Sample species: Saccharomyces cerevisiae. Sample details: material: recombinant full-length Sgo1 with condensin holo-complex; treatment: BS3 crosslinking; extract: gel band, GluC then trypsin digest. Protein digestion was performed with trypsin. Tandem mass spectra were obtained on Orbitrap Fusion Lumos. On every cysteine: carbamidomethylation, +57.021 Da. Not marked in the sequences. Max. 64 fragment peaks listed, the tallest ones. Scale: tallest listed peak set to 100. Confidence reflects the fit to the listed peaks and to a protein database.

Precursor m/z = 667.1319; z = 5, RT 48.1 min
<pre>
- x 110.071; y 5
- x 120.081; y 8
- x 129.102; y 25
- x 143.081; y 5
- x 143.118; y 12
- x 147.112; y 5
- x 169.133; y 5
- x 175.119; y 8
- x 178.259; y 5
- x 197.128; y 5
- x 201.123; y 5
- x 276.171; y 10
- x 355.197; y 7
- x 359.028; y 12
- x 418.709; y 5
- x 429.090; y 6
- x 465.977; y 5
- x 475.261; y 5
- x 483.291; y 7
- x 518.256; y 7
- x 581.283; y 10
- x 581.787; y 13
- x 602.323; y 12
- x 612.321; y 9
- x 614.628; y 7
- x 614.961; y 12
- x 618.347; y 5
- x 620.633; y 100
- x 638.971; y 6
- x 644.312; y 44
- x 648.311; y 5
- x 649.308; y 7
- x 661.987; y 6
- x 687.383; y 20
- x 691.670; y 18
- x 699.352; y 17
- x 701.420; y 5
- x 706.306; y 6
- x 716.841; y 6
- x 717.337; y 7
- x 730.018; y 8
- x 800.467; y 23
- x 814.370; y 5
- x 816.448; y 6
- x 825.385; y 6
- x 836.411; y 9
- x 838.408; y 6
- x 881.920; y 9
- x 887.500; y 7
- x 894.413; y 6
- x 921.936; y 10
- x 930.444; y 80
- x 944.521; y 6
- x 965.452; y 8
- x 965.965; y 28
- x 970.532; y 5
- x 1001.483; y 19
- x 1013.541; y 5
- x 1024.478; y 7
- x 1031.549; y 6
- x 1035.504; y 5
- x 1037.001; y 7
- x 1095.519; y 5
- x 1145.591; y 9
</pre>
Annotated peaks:
175.119,y1 +R
475.261,y4 +QTA
612.321,y5 +H
699.352,y6 +S
836.411,y7 +H
418.709,y7^2
1035.504,y9 +QA
518.256,y9^2
716.841,y13^2
838.408,y15^2 +SR
881.920,y16^2 +S
930.444,y17^2 +P
620.633,y17^3
965.965,y18^2 +A
644.312,y18^3
1001.483,y19^2 +A
1037.001,y20^2 +A
691.670,y20^3
687.383,b7
800.467,b8 +I
887.500,b9 +S
944.521,b10 +G
1031.549,b11 +S
1145.591,b12 +N
921.936,y17-17^2
1013.541,b11-18
143.118,a2
143.081,int(AA)
201.123,int(IS)
276.171,int(FK)
355.197,int(PSGI)
110.071,immonium H
120.081,immonium F
717.337,y13^2+i
Likeliest peptide: GLFKPSGISGSNNAAAPSSRPGQDQAHSHQTAR
Probability correct: 0.99
Alternative assignments: n/a
Mods: none | Elemental formula: C138H219N49O48 | Calculated mass: 3330.6202 Da | Precursor mass error: +0.9 ppm | Backbone bonds with an ion: 19 of 32 | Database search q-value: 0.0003 | Source protein: Serine/threonine-protein kinase HAL5 (HAL5, P38970) | Protein positions: 24-56 | Neutral mass: 3330.623 Da | Residues the ladder does not order: G1-G7, S19-R20, P21-D24, Q25-A26, Q30-A32